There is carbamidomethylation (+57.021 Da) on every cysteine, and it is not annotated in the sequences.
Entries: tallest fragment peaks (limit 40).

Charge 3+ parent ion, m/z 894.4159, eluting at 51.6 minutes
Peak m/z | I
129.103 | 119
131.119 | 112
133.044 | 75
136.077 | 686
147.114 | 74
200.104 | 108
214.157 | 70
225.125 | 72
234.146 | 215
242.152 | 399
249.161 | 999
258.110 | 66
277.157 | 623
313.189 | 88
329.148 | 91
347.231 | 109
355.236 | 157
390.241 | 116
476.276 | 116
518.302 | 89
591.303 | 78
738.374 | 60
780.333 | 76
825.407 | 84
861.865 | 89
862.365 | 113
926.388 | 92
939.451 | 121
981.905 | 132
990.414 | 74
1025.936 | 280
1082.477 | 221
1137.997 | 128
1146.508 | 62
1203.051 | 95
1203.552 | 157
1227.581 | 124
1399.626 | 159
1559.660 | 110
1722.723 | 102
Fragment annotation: 147.11 = y1+; 234.15 = y2+; 347.23 = y3+; 476.28 = y4+; 591.30 = y5+; 738.37 = y6+; 825.41 = y7+; 939.45 = y8+; 1227.58 = y10+; 1399.63 = y12+; 1559.66 = y13+; 780.33 = y13++; 1722.72 = y14+; 861.87 = y14++; 926.39 = y15++; 990.41 = y16++; 1025.94 = y17++; 1082.48 = y18++; 1146.51 = y19++; 1203.05 = y20++; 277.16 = b2+; 390.24 = b3+; 518.30 = b4+; 129.10 = y1-H2O+; 981.91 = y16-NH3++; 1138.00 = y19-NH3++; 249.16 = a2+; 200.10 = int AQ; 214.16 = int LQ-CO; 242.15 = int LQ; 258.11 = int QE; 313.19 = int QLA; 329.15 = int AQE; 355.24 = int ILQ; 133.04 = imm. C(cam); 136.08 = imm. Y; 862.37 = y14++ isotope; 1203.55 = y20++ isotope
Possible sequences:
  YILQLAQEYCGDCKNSFDELSK	0.99
PTMs: only the fixed ones
Chemical formula: C116H177N29O40S2
Calculated mass: 2680.2149 Da
Matched intensity: 97%
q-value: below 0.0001
Neutral mass: 2680.226 Da
Residues whose order the peaks leave open: Y1-I2, G11-D12, C13-K14

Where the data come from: The sample was digested using trypsin. The instrument in this experiment was Orbitrap Exploris 480; ions were fragmented by HCD.